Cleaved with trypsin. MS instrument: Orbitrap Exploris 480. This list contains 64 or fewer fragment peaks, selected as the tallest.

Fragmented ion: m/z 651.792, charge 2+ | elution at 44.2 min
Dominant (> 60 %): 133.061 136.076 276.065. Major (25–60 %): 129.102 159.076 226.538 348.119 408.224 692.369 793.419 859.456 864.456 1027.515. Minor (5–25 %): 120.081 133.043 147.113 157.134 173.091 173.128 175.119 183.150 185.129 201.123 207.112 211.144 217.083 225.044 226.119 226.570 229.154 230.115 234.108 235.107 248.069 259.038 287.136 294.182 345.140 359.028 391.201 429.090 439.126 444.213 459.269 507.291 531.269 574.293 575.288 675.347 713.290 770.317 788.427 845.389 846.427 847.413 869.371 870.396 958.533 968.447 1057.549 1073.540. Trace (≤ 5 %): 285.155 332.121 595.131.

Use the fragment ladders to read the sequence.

The 2+ precursor at m/z 651.792 corresponds to a neutral mass of 1301.569 Da.

The y ladder begins at 19.018 (water plus a proton) and is read from the C-terminus:
y1 147.113: +128.095 = K
y2 294.182: +147.069 = F
y3 408.224: +114.042 = N
y4 507.291: +99.067 = V
y6 692.369: +185.078 = a gap (could be A + N, or G + Q, in either order)
y7 793.419: +101.050 = T
y8 864.456: +71.037 = A
y9 1027.515: +163.059 = Y
Beyond the last y ion, up to the whole peptide (MH+): 275.06 = a gap (could be C(+57.02) + D, in either order)

The b series goes from the N-terminus, and its starting value is a proton (1.007):
b2 276.065: +275.058 = a gap (could be C(+57.02) + D, in either order)
b3 439.126: +163.061 = Y

These singly charged ions give only part of the sequence: {275.058}YAT{185.078}VNFK.

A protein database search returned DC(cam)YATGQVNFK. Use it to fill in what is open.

DC(cam) accounts for the 275.058 gap (calc. 275.058).
GQ accounts for the 185.078 gap (calc. 185.080).
The whole peptide comes to 1301.571 Da, against 1301.569 measured.

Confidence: very high
Interpreted peaks:
* 147.11 = y1
* 294.18 = y2
* 408.22 = y3
* 507.29 = y4
* 692.37 = y6
* 793.42 = y7
* 864.46 = y8
* 1027.52 = y9
* 276.07 = b2
* 439.13 = b3
* 129.10 = y1-H2O
* 391.20 = y3-NH3
* 675.35 = y6-NH3
* 248.07 = a2
* 230.12 = internal ATG
* 285.16 = internal GQV
* 287.14 = internal TGQ
* 120.08 = imm(F)
* 133.04 = imm(C(cam))
* 136.08 = imm(Y)